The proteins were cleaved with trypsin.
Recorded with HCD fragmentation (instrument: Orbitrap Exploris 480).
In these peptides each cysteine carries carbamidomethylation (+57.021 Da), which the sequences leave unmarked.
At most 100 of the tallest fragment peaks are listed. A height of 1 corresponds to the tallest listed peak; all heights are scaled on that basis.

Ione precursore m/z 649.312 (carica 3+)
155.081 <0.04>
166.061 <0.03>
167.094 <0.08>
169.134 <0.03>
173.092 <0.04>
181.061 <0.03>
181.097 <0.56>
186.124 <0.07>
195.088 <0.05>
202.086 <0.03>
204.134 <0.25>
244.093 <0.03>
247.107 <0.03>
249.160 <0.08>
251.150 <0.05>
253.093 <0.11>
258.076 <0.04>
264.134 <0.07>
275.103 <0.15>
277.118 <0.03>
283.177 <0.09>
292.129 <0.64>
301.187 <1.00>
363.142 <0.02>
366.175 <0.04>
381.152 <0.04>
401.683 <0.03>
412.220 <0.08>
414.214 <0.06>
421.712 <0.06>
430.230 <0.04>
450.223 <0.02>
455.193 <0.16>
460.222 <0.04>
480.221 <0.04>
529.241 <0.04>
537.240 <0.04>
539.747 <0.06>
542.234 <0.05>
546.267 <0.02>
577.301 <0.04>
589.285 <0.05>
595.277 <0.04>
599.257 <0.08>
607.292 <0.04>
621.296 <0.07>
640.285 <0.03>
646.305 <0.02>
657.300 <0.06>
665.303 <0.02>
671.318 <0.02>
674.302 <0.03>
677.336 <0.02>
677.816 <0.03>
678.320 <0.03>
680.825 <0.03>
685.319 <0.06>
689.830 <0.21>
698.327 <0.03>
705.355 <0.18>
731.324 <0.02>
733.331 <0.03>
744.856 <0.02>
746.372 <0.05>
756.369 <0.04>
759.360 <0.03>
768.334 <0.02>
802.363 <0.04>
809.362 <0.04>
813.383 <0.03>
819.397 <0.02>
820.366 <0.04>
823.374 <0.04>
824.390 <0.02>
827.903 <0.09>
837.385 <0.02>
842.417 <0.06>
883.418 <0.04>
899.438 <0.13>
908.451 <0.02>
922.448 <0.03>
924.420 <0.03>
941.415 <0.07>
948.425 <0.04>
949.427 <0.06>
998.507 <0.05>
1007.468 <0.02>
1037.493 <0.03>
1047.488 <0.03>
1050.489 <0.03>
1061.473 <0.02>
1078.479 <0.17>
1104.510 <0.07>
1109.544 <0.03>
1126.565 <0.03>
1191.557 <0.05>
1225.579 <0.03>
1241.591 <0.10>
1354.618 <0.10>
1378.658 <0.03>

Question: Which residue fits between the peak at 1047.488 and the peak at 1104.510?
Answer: With a residue mass of 57.021, glycine (G) matches the gap of 57.022.

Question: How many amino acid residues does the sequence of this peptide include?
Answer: Length: 17 residues.

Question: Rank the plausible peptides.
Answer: YQYIHDQVGHGAFEPGK - 0.99

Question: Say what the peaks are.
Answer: 155.081 (PG internal), 167.094 (GH-CO internal), 186.124 (y2-H2O), 195.088 (GH internal), 204.134 (y2), 244.093 (DQ internal), 251.150 (IH internal), 253.093 (HD internal), 264.134 (a2), 275.103 (b2-NH3), 277.118 (FE internal), 283.177 (y3-H2O), 292.129 (b2), 301.187 (y3), 366.175 (IHD internal), 381.152 (HDQ internal), 401.683 (b6-H2O²⁺), 412.220 (y4-H2O), 414.214 (YIH internal), 421.712 (y8²⁺), 430.230 (y4), 450.223 (y9²⁺), 455.193 (b3), 480.221 (HDQV internal), 529.241 (YIHD internal), 577.301 (y5), 680.825 (y13-H2O²⁺), 685.319 (b12²⁺), 689.830 (y13²⁺), 705.355 (y7), 746.372 (y14²⁺), 819.397 (y15-NH3²⁺), 820.366 (b6), 823.374 (b14²⁺), 827.903 (y15²⁺), 842.417 (y8), 883.418 (y16-NH3²⁺), 899.438 (y9), 948.425 (b7), 998.507 (y10), 1047.488 (b8), 1104.510 (b9), 1109.544 (y11-NH3), 1126.565 (y11), 1378.658 (y13)

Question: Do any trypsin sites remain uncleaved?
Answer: Zero missed sites.

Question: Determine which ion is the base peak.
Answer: m/z 301.187 represents y3, namely the last 3 residues (PGK), charge 1+.

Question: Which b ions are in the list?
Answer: b2, b3, b6, b7, b8, b9, b12 and b14.